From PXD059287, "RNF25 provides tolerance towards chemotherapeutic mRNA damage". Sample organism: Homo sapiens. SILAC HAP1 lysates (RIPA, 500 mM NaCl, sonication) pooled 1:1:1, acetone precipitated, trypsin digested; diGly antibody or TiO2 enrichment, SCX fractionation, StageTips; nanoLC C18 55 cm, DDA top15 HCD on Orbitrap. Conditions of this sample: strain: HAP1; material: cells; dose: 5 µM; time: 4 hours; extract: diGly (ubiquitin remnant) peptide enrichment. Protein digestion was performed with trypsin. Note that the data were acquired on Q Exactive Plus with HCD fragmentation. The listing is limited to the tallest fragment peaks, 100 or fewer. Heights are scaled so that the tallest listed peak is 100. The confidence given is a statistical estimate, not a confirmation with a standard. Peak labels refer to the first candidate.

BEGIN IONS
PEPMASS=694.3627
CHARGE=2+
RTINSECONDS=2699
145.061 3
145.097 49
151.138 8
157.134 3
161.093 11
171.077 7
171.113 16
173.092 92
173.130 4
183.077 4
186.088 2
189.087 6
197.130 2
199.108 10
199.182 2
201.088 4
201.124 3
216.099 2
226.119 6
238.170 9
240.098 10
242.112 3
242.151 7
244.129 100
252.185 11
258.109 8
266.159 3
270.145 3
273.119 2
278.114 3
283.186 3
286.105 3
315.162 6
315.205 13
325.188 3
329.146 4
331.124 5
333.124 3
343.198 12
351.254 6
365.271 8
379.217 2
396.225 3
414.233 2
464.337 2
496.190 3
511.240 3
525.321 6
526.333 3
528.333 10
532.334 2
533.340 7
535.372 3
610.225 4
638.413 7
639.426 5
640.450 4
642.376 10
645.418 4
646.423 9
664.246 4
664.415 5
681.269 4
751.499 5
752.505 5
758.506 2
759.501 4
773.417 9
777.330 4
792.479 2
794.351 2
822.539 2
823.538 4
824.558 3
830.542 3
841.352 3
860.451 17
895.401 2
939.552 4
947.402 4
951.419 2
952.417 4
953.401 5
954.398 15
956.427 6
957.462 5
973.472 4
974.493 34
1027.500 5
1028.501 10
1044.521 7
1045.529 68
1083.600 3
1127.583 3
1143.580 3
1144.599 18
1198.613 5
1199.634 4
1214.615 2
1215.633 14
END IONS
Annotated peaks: 151.138 is y1; 252.185 is y2; 365.271 is y3; 528.333 is y4; 642.376 is y5; 773.417 is y6; 860.451 is y7; 974.493 is y8; 1045.529 is y9; 1144.599 is y10; 1215.633 is y11; 173.092 is b2; 244.129 is b3; 343.198 is b4; 414.233 is b5; 957.462 is y8-NH3; 1028.501 is y9-NH3; 1198.613 is y11-NH3; 226.119 is b3-H2O; 325.188 is b4-H2O; 396.225 is b5-H2O; 145.097 is a2; 315.205 is a4; 171.113 is int. AV; 186.088 is int. AN; 242.151 is int. AAV; 273.119 is int. ANS; 278.114 is int. NY; 333.124 is int. NSM; 496.190 is int. SMNY
Proposed sequence: TAAVANSMNYLTK(+4) [0.99]
Molecular formula: C59H94[2H]4N16O20S; Theoretical neutral mass: 1386.7115 Da; Precursor error: -0.5 ppm; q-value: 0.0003; Protein: UDP-glucose:glycoprotein glucosyltransferase 1 (UGGT1, Q9NYU2); Location: 732-744; Precursor neutral mass: 1386.711 Da